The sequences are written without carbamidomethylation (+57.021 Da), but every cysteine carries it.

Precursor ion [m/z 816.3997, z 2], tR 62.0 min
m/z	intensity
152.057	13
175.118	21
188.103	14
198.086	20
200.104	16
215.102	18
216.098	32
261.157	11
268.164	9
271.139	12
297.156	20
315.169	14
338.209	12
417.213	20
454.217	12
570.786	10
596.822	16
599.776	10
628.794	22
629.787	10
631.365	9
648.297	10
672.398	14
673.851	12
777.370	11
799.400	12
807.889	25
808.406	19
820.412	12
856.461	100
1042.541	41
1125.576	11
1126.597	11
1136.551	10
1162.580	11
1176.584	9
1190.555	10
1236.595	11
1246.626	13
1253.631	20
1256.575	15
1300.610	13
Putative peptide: NTVQM[Oxidation]WPQTLGGQR [very likely, 90%]
Modified residues: oxidation on M5; Calculated monoisotopic mass: 1630.7886 Da; Intensity explained: 46%; Bond coverage: 5 of 13; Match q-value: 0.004; Protein: ABC-type transporter, periplasmic component: HAAT family (Rmet_2820, Q1LJI3); Species: Cupriavidus metallidurans; Precursor neutral mass: 1630.785 Da
Ion assignments: {"856.46": "y8", "1042.54": "y9", "216.10": "b2", "807.89": "precursor-NH3++", "175.12": "y1", "1253.63": "y11-CH4SO", "198.09": "b2-H2O", "297.16": "b3-H2O", "315.17": "b3", "188.10": "a2", "1300.61": "y11-NH3", "1125.58": "y10-CH4SO"}

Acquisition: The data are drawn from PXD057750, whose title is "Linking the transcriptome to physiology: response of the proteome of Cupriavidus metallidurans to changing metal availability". Organism(s): Cupriavidus metallidurans CH34. Sample conditions: medium: Tris-buffered mineral salt medium with sodium gluconate. Digestion enzyme: trypsin. Fragmentation by HCD; spectra measured on Orbitrap Exploris 480.